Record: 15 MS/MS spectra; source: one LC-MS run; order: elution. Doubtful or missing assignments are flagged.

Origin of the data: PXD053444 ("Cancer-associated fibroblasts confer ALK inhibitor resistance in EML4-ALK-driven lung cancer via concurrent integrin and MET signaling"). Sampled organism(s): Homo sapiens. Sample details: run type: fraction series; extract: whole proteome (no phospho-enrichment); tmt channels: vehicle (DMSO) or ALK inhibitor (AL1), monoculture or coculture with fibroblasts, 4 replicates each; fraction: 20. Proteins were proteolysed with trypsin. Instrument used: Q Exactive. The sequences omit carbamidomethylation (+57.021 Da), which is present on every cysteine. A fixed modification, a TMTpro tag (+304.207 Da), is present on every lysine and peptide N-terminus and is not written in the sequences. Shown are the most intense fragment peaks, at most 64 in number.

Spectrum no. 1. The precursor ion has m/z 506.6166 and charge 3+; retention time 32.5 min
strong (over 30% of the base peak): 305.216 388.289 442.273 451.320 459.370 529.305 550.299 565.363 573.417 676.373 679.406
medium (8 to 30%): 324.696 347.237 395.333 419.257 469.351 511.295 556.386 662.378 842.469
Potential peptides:
  HSFYNNK, very strong, 99%
Ions assigned: 305.216: tag ion, 442.273: b(1), 451.320: y(1), 511.295: b(2)-H2O, 529.305: b(2), 565.363: y(2), 662.378: y(3)-NH3, 676.373: b(3), 679.406: y(3), 842.469: y(4)

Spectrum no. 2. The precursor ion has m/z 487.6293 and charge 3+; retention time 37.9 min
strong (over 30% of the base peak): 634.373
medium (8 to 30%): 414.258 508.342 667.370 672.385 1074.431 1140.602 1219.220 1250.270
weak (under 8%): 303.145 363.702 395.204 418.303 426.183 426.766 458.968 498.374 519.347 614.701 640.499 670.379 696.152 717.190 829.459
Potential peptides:
  LTDYRGK, strong, 85%
  another sequence or form, very weak, 15%
Ions assigned: 414.258: y(4)(2+), 418.303: b(1), 508.342: y(2), 519.347: b(2), 634.373: b(3)

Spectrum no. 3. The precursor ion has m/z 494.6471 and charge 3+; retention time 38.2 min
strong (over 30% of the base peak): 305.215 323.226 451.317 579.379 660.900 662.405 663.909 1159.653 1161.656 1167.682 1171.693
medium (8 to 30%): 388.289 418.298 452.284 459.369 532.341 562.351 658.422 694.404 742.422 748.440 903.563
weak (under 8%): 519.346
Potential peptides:
  ITRIDQK, weak, 45%
  LTRLDQK, weak, 45%
Leucine and isoleucine cannot be told apart here.
Ions assigned, taking the likeliest candidate: 305.215: tag ion, 418.298: b(1), 451.317: y(1), 452.284: b(5)(2+), 519.346: b(2), 562.351: y(2)-NH3, 579.379: y(2), 658.422: b(3)-NH3, 694.404: y(3), 903.563: b(5)

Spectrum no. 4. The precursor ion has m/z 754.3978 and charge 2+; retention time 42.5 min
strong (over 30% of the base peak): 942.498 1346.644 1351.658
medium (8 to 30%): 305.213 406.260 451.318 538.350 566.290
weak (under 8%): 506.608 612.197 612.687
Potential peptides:
  TCPFCSK, strong, 85%
  another sequence or form, very weak, 15%
Ions assigned: 305.213: tag ion, 406.260: b(1), 451.318: y(1), 538.350: y(2), 566.290: b(2), 942.498: y(5)

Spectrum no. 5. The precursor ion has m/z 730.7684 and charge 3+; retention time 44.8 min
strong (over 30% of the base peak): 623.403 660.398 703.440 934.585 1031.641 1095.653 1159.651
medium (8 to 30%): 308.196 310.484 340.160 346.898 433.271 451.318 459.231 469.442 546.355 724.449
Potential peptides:
  RM[Oxidation]VIPNQPPLTATK, strong, 90%
Ions assigned: 308.196: int(PPL), 340.160: int(PNQ), 451.318: y(1), 623.403: y(3), 724.449: y(4), 934.585: y(6), 1031.641: y(7), 1095.653: b(7)-CH4SO, 1159.651: b(7)

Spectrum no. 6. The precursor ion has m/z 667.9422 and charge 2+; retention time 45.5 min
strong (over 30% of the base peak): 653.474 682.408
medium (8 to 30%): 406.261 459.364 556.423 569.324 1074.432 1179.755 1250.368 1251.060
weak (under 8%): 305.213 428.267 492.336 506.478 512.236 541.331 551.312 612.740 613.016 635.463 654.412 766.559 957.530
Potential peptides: not identified

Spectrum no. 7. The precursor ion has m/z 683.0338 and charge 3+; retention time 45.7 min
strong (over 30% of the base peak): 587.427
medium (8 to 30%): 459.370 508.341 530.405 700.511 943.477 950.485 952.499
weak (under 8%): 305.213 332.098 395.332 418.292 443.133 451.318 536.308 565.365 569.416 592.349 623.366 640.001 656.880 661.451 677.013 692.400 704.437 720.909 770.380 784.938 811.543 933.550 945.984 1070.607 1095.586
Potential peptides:
  IFRQMDTNNDGK, strong, 90%
Ions assigned: 305.213: tag ion, 418.292: b(1), 451.318: y(1), 508.341: y(2), 565.365: b(2), 623.366: y(3), 704.437: b(3)-NH3, 770.380: b(10)(2+), 952.499: y(6), 1095.586: b(6)

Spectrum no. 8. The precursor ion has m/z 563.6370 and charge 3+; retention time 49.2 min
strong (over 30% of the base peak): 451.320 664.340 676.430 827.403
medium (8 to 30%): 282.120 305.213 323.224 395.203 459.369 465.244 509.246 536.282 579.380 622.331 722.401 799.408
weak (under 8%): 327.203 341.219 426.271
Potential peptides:
  CAQYWPQK, strong, 90%
Ions assigned: 305.213: tag ion, 451.320: y(1), 465.244: b(1), 536.282: b(2), 579.380: y(2), 664.340: b(3), 676.430: y(3), 799.408: a(4), 827.403: b(4)

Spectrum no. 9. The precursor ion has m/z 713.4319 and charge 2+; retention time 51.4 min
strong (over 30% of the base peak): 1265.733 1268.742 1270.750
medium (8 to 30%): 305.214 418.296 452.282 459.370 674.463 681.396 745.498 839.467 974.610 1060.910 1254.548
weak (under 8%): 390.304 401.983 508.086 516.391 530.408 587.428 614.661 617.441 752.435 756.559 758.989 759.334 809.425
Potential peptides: none found

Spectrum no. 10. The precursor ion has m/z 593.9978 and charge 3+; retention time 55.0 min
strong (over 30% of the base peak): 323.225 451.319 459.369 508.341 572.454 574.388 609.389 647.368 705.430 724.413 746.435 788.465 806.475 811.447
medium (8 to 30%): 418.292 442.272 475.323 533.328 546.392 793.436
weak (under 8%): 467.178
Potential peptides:
  LGVMTYSDTGK, very strong, 99%
Ions assigned: 451.319: y(1), 467.178: int(TYSD), 475.323: b(2), 508.341: y(2), 546.392: a(3), 574.388: b(3), 609.389: y(3), 705.430: b(4), 724.413: y(4), 788.465: b(5)-H2O, 793.436: y(5)-H2O, 806.475: b(5), 811.447: y(5)

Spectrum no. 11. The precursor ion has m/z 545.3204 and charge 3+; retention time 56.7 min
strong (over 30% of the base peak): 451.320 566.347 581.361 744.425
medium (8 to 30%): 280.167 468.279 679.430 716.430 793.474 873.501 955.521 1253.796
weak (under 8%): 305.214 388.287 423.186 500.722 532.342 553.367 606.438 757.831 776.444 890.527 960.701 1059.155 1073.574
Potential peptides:
  YLYPNIDK, very strong, 99%
Ions assigned: 305.214: tag ion, 451.320: y(1), 468.279: b(1), 553.367: a(2), 566.347: y(2), 581.361: b(2), 679.430: y(3), 716.430: a(3), 744.425: b(3), 776.444: y(4)-NH3, 793.474: y(4), 873.501: y(5)-NH3, 890.527: y(5), 955.521: b(5)

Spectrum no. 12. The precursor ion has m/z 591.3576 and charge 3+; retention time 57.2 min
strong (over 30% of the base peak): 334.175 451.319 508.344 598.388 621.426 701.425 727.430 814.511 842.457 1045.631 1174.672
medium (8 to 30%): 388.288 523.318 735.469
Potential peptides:
  RLGSLVDEFK, strong, 90%
Ions assigned: 451.319: y(1), 523.318: b(7)(2+), 598.388: y(2), 701.425: b(4)-NH3, 727.430: y(3), 814.511: b(5)-NH3, 842.457: y(4), 1045.631: b(7), 1174.672: b(8)

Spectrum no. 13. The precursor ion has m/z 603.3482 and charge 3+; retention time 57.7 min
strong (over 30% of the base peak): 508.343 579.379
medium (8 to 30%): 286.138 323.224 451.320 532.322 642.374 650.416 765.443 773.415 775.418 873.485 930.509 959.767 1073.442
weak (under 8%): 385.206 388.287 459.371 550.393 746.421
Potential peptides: unknown

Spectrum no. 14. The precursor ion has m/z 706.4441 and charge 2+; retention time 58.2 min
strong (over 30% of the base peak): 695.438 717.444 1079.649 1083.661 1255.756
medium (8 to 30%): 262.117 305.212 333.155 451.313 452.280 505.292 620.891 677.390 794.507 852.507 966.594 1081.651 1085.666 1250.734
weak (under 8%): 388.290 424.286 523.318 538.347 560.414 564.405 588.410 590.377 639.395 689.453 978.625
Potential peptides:
  EALVPFK, moderate, 75%
  another sequence or form, very weak, 25%
Ions assigned: 305.212: tag ion, 451.313: y(1), 505.292: b(2), 590.377: a(3), 689.453: a(4), 695.438: y(3), 717.444: b(4), 794.507: y(4), 978.625: y(6)

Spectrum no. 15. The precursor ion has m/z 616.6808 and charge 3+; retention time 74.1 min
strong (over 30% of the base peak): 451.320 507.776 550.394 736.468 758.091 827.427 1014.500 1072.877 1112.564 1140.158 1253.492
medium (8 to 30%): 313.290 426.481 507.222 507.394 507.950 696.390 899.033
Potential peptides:
  LYDMADVWVK, strong, 85%
  another sequence or form, very weak, 15%
Ions assigned: 451.320: y(1), 550.394: y(2), 696.390: b(3), 736.468: y(3), 827.427: b(4), 1112.564: b(7)